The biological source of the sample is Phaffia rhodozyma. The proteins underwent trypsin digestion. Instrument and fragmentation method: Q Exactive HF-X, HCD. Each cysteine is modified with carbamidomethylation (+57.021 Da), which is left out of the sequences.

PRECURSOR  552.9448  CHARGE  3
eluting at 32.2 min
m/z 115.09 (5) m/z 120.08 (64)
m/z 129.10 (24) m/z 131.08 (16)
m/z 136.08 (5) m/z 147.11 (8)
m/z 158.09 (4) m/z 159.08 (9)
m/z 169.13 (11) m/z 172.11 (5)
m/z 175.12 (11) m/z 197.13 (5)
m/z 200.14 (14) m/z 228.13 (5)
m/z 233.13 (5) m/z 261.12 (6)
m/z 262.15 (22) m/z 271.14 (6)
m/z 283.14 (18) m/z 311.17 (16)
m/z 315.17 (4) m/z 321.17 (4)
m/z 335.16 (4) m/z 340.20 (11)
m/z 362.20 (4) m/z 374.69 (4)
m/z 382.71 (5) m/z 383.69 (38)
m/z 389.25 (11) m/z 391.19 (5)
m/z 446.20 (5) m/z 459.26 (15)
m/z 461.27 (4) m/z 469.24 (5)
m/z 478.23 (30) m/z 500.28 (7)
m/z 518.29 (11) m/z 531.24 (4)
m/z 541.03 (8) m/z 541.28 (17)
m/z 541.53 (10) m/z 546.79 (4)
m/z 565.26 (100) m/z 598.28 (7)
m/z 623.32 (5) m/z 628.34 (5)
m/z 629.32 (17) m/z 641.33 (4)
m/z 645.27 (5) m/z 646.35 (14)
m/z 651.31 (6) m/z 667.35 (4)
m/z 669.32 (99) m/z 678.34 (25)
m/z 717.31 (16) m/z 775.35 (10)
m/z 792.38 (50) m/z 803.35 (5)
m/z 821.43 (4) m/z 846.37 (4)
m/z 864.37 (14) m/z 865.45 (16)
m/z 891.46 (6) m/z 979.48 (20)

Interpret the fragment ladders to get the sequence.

The uncharged mass of the precursor at m/z 552.9448 (3+) is 1655.813 Da.

We read the y series from the C-terminus, starting from water plus a proton (19.018):
y1 175.12: +156.10 = R
y2 262.15: +87.03 = S
y3 391.19: +129.04 = E
y4 478.23: +87.04 = S
y5 565.26: +87.03 = S
y6 678.34: +113.08 = L/I
y7 792.38: +114.04 = N
y8 891.46: +99.08 = V
The gap from the last y ion to the whole peptide (MH+) is 765.36, which corresponds to a stretch of undetermined residues

For the b series, read from the N-terminus and start from a proton (1.007):
b 340.20: +339.19 = a stretch of undetermined residues
b 469.24: +129.04 = E
b 598.28: +129.04 = E
b 669.32: +71.04 = A
b 865.45: +196.13 = a gap, perhaps P + V
b 979.48: +114.03 = N

Given the precursor mass, the b ion at 669.32 and the y ion at 891.46 break bonds that are 97.05 apart: P

Result: {339.19}EEAPVNLSSESR, incomplete where a mass is shown. L is written for L/I.

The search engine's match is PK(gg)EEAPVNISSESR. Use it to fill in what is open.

The gap of 339.19 is PK(gg), calculated 339.191.
Calculated mass 1655.811 Da; observed 1655.813 Da.

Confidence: very high, 99%
Annotated peaks: 175.12 (y1), 262.15 (y2), 391.19 (y3), 478.23 (y4), 565.26 (y5), 678.34 (y6), 792.38 (y7), 891.46 (y8), 340.20 (b2), 469.24 (b3), 598.28 (b4), 669.32 (b5), 335.16 (b5^2+), 383.69 (b6^2+), 865.45 (b7), 979.48 (b8), 546.79 (b9^2+), 158.09 (y1-NH3), 775.35 (y7-NH3), 651.31 (b5-H2O), 374.69 (b6-H2O^2+), 641.33 (a5), 169.13 (internal-PV-CO), 197.13 (internal-PV), 200.14 (internal-NI-CO), 228.13 (internal-NI), 311.17 (internal-PVN), 315.17 (internal-NIS)